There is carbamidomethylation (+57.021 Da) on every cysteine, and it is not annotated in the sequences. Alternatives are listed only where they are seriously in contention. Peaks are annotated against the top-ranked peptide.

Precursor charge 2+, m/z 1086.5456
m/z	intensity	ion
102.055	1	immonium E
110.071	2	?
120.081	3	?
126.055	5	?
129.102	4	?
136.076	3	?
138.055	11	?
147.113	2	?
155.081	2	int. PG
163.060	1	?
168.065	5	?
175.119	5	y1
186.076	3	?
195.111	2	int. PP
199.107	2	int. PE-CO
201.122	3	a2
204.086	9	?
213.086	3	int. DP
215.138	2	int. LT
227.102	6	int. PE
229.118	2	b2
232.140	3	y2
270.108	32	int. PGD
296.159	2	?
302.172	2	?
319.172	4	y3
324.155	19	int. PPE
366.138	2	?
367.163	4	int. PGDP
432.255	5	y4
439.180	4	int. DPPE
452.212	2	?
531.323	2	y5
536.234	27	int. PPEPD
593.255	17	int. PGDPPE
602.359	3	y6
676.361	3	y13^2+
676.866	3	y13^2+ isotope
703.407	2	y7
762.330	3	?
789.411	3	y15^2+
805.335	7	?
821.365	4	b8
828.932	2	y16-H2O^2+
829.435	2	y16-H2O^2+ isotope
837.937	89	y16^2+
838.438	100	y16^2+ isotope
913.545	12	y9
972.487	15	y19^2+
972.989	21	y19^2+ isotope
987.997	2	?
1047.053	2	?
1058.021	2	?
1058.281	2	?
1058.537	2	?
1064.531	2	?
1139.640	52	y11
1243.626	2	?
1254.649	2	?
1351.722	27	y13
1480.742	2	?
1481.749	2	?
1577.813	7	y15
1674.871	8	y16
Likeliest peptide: DLPGDPPEPDPEPLTAVLSGR, 99%
Formula: C95H150N24O34 | Calculated mass: 2171.0746 Da | Precursor mass error: +0.9 ppm | Matched intensity: 86% | Bond coverage: 13 of 20 | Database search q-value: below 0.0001 | Order not fixed by the main ion series: D1-L2, P3-D5, P7-E8, P9-D10, P11-E12, P13-L14

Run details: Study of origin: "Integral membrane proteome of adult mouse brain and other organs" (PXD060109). The biological source of the sample is Mus musculus. Sample conditions: genotype: wild type; material: intestine; extract: integral membrane fraction (carbonate-extracted); time: adult. Protease for the digest: trypsin.